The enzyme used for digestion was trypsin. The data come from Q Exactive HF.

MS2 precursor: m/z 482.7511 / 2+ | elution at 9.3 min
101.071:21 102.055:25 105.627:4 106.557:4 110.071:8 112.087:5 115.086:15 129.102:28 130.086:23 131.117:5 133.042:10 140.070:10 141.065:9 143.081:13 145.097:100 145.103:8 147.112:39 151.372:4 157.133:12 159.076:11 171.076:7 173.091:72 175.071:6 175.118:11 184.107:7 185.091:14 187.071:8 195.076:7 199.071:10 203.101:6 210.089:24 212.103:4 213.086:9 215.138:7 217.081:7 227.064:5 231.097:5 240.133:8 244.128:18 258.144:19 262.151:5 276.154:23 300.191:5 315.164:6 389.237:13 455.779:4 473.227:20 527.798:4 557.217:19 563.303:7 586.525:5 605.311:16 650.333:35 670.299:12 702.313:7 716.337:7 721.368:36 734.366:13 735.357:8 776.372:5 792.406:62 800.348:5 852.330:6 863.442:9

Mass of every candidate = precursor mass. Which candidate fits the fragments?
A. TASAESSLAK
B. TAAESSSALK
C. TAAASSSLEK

Option: C; peptide: TAAASSSLEK.

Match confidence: confident
Fragment matches: 102.055 is E immonium; 115.086 is internal-AA-CO; 129.102 is y1-H2O; 130.086 is y1-NH3; 141.065 is internal-AS-H2O; 143.081 is internal-AA; 145.097 is a2; 147.112 is y1; 159.076 is internal-AS; 173.091 is b2; 175.071 is internal-SS; 244.128 is b3; 258.144 is y2-H2O; 276.154 is y2; 315.164 is b4; 389.237 is y3; 563.303 is y5; 650.333 is y6; 721.368 is y7; 792.406 is y8; 863.442 is y9